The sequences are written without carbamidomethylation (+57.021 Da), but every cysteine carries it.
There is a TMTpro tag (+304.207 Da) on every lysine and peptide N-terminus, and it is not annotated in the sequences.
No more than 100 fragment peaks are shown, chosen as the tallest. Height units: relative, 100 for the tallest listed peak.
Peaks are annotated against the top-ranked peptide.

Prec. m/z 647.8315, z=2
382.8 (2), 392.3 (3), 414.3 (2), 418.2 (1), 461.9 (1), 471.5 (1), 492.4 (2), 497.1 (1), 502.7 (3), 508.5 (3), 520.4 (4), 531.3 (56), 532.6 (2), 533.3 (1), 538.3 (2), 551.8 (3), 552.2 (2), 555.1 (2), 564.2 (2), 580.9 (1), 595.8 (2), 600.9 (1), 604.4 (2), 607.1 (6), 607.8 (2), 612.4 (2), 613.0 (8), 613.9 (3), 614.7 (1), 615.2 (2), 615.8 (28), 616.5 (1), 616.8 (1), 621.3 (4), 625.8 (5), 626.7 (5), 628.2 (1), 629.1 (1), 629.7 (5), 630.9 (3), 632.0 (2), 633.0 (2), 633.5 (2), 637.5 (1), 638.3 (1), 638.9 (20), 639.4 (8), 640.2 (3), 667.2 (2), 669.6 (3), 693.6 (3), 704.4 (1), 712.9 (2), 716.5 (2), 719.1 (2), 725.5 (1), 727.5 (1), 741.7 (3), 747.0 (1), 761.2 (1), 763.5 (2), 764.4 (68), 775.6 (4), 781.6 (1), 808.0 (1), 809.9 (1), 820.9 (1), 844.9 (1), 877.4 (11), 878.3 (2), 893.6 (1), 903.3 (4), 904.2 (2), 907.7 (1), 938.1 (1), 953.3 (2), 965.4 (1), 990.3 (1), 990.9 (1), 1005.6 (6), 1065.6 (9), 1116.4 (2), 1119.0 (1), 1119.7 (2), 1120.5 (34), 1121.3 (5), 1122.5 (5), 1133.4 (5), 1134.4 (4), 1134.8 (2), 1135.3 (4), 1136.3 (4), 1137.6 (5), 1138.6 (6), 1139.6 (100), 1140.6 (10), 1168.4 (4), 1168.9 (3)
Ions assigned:
392.3 → b1
520.4 → b2
531.3 → y4
621.3 → a3
638.9 → p-H2O 2+
764.4 → b4
877.4 → b5
878.3 → b5 iso1
903.3 → y7
904.2 → y7 iso1
1005.6 → b6
1120.5 → b7
1121.3 → b7 iso1
Call: SQEDLQDR, very likely, 95%
Modified residues: only the fixed ones
Precursor error: -0.1 ppm
Share of listed intensity explained: 39%
Bond coverage: 6 of 7
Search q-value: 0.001
Measured neutral mass: 1293.648 Da
Specificity: one end was not made by the enzyme

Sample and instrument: The sample derives from Mus musculus. Proteomics part of a multi-omics study of retinal aging across nine genetically diverse mouse strains (C57BL/6J, 129S1/SvImJ, NZO/HlLtJ, WSB/EiJ, CAST/EiJ, PWK/PhJ, NOD/ShiLtJ, A/J, BALB/cJ) at 4, 12 and 18+ months in both sexes. Retinal samples were randomized into TMTpro 16-plex multiplexes with a pooled carrier channel, so each run mixes strains and ages. Conditions of this sample: material: retina; mixed conditions: nine mouse strains at 4, 12 and 18 months, both sexes, plus pooled carrier channel. The proteins underwent trypsin digestion. Spectra from Orbitrap Eclipse, fragmentation method CID. Fragment tolerance: 0.5 m/z.